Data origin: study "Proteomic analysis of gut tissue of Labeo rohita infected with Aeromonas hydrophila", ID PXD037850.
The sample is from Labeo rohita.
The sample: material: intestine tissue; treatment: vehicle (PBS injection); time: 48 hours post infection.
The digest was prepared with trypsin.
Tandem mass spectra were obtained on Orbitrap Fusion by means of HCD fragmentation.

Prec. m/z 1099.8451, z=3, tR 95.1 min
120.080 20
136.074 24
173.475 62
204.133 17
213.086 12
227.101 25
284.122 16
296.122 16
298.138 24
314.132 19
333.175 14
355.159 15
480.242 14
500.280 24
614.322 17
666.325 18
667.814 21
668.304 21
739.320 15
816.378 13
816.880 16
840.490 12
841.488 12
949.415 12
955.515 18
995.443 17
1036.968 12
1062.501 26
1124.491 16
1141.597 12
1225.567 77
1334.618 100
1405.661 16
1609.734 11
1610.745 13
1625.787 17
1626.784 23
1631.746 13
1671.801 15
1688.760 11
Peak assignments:
204.133: y2 +GK
333.175: y3 +E
480.242: y4 +F
666.325: y5 +W
995.443: y8 +AEE
1124.491: y9 +E
1334.618: y11 +PL
667.814: y11²⁺
1405.661: y12 +A
1631.746: y14 +PE
816.378: y14²⁺
1688.760: y15 +G
1036.968: y19²⁺
949.415: b8
1062.501: b9 +L
1225.567: b10 +Y
1609.734: b14
314.132: b3-NH3
213.086: PD internal
227.101: PE internal
284.122: GPE internal
298.138: PEA internal
355.159: AGPE internal
120.080: immonium F
136.074: immonium Y
816.880: y14²⁺ 13C
1610.745: b14 13C
Candidate sequences:
  KSDLFQDDLYPDTAGPEAPLEAEEWFEGK (prob. 0.90)
Elemental formula: C149H213N33O52
Theoretical neutral mass: 3296.5037 Da
Mass error: +3.0 ppm
Share of listed intensity explained: 69%
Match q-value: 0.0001
From protein: Coronin (ROHU_036217, A0A498NGB7)
Position in protein: 1315-1343
Species: Labeo rohita
Probably mixed in: LRQEIEGAGSYTFFAPSNDAWDLLNPEVR, 3+, precursor 1099.21. Ions: y4 500.280, y5 614.322, y7 840.490, y8 955.515, y9 1141.597, y14 1625.787